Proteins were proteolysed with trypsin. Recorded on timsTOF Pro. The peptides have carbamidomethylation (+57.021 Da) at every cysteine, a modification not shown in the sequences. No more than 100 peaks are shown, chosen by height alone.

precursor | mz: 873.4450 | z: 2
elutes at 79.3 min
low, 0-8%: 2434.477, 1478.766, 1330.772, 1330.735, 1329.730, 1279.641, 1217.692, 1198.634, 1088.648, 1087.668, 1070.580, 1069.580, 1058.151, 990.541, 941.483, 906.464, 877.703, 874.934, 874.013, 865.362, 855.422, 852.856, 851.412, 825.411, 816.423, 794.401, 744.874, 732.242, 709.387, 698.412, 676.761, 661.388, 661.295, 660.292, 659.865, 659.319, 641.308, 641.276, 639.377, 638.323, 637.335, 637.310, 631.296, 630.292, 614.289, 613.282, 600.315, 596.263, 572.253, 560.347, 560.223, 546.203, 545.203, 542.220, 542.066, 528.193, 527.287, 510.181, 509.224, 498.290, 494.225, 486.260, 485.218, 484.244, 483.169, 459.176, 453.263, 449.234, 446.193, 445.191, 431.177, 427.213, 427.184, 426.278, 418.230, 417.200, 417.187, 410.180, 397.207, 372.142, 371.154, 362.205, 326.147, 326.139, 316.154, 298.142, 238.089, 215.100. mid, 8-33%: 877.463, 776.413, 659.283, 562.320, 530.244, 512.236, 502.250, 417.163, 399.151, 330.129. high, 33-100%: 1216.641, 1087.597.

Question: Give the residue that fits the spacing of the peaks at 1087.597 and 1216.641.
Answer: A residue mass of 129.043, that of glutamate (E), matches the observed gap of 129.044.

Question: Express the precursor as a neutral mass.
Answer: 1744.875 Da, from (m/z − 1.00728) × 2.

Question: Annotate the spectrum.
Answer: 215.100 [b(2)] | 330.129 [b(3)] | 362.205 [y(3)] | 399.151 [b(4)-H2O] | 417.163 [b(4)] | 445.191 [DSIE internal] | 446.193 [DSIE internal isotope] | 449.234 [y(4)] | 502.250 [a(5)] | 512.236 [b(5)-H2O] | 530.244 [b(5)] | 562.320 [y(5)] | 600.315 [y(11)-NH3++] | 631.296 [a(6)] | 641.276 [b(6)-H2O] | 659.283 [b(6)] | 660.292 [b(6) isotope] | 661.295 [b(6) 2nd isotope] | 661.388 [y(6)] | 776.413 [y(7)] | 851.412 [b(8)-H2O] | 877.463 [y(8)] | 990.541 [y(9)] | 1069.580 [y(10)-H2O] | 1070.580 [y(10)-H2O isotope] | 1087.597 [y(10)] | 1198.634 [y(11)-H2O] | 1216.641 [y(11)] | 1279.641 [b(12)-H2O] | 1329.730 [y(12)] | 1330.735 [y(12) isotope]

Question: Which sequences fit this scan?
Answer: DVDSIEPLTDVLSSQK
Estimated probability: 0.99

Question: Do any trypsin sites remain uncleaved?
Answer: No, none.

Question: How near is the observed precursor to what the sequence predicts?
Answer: Calculated m/z 873.4438 implies an error of +1.4 ppm.